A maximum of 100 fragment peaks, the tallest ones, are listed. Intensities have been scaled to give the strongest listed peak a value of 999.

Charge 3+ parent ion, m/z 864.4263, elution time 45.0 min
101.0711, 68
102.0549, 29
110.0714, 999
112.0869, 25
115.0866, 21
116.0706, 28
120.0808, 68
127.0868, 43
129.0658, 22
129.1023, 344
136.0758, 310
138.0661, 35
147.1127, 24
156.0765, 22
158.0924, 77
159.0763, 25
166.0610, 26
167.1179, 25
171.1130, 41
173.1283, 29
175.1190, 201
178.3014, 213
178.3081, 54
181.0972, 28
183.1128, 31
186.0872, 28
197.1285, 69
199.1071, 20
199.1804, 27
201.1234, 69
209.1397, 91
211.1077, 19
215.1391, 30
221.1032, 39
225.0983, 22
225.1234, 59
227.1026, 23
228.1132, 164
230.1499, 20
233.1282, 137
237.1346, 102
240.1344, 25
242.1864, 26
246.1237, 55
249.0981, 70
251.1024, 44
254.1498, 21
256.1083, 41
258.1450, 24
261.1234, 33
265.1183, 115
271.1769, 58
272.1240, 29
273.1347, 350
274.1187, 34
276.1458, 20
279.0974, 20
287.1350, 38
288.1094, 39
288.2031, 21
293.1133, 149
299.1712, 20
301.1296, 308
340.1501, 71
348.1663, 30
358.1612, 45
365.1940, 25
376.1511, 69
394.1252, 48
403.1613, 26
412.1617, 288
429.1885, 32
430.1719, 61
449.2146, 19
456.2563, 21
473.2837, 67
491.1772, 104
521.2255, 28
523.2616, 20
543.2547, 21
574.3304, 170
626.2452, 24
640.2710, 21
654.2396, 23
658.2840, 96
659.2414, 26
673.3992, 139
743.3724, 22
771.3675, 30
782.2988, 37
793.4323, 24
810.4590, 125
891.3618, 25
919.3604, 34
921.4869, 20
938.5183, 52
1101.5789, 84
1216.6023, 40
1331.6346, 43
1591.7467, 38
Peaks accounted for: y1 175.1190 | y2 288.2031 | y4 473.2837 | y5 574.3304 | y6 673.3992 | y7 810.4590 | y8 938.5183 | y9 1101.5789 | y10 1216.6023 | y11 1331.6346 | y13 1591.7467 | b2 301.1296 | b3 430.1719 | b4 543.2547 | b5 658.2840 | b6 771.3675 | y1-NH3 158.0924 | y2-NH3 271.1769 | y4-NH3 456.2563 | y7-NH3 793.4323 | y8-NH3 921.4869 | b3-H2O 412.1617 | b5-H2O 640.2710 | a2 273.1347 | a6 743.3724 | internal TG 159.0763 | internal TP-CO 171.1130 | internal VT-CO 173.1283 | internal TP-H2O 181.0972 | internal VT-H2O 183.1128 | internal GQ 186.0872 | internal TP 199.1071 | internal VT 201.1234 | internal HV-CO 209.1397 | internal KT 230.1499 | internal PY-CO 233.1282 | internal HV 237.1346 | internal VTG-H2O 240.1344 | internal LK 242.1864 | internal YD-CO 251.1024 | internal VTG 258.1450 | internal PY 261.1234 | internal YE-CO 265.1183 | internal YD 279.0974 | internal TGQ 287.1350 | internal YE 293.1133 | internal GQL 299.1712 | internal ELD-H2O 340.1501 | internal ELD 358.1612 | internal QHV 365.1940 | internal PYD 376.1511 | internal YDD 394.1252 | internal YQH 429.1885 | internal PYDD 491.1772 | internal YELD 521.2255 | internal PYDDY 654.2396 | internal PYDDYQ 782.2988 | Q immonium 101.0711 | E immonium 102.0549 | H immonium 110.0714 | R-NH3 immonium 112.0869 | Y immonium 136.0758
Ranked matches:
- HYELDLKTPYDDYQHVTGQLR 0.99
Chemical formula: C116H171N31O37 | Theoretical neutral mass: 2590.2452 Da | Intensity explained: 74% | Bonds covered: 16 of 20 | Neutral mass: 2590.257 Da | Order not shown by the fragments: H1-Y2, K7-T8, P9-Y10, G18-Q19

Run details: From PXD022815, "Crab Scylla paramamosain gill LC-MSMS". The sample was taken from Scylla paramamosain. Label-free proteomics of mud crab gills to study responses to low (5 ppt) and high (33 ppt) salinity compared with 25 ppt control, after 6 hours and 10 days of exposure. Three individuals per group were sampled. Digest: trypsin. The fragmentation method was HCD, and the measurements were made on Orbitrap Fusion Lumos.